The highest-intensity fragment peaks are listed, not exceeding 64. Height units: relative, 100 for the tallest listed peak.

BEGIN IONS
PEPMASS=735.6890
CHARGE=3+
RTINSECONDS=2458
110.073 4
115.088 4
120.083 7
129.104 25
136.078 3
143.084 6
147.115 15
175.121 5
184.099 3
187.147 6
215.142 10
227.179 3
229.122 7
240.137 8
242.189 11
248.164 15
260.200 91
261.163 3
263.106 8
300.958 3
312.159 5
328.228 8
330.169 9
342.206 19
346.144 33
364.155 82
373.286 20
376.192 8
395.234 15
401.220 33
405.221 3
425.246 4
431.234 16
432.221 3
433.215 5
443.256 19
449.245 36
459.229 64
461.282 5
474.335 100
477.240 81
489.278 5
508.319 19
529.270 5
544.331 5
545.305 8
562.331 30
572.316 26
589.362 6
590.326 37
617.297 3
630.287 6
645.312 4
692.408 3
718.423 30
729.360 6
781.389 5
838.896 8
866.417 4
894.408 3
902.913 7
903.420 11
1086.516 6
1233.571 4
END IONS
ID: AAEKEN[+0.9840]GATVFGYHVNDPER, probability 0.90
Formula: C95H141N27O34 | Monoisotopic mass: 2204.0134 Da | Bonds covered: 12 of 19 | Protein match: Glucose-1-phosphate thymidylyltransferase (rfbA, A0A2R7ZXY9) | Protein positions: 123-142 | Neutral mass: 2204.045 Da | Order taken from the database: G7-V10, G12-Y13, N16-D17, P18-E19
Identified fragments:
110.073: immonium H
115.088: a2
120.083: immonium F
136.078: immonium Y
143.084: b2
175.121: y1
401.220: y3
529.270: b5
617.297: y10 2+
630.287: y5
645.312: y17 3+
729.360: y6
781.389: y14 2+
838.896: y15 2+
866.417: y7
894.408: b17-NH3 2+
902.913: b17 2+
903.420: y16 2+
1086.516: y9
1233.571: y10

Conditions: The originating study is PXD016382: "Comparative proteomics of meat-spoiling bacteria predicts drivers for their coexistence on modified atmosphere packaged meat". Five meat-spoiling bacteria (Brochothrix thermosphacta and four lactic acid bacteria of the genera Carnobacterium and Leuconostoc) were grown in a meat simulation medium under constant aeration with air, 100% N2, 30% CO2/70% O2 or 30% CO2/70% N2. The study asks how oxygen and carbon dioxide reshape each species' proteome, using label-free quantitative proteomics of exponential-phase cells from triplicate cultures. Experimental condition: material: bacterial cells; medium: meat simulation medium; time: exponential growth phase. Proteolytic enzyme: trypsin. MS instrument: Q Exactive HF-X | fragmentation: HCD.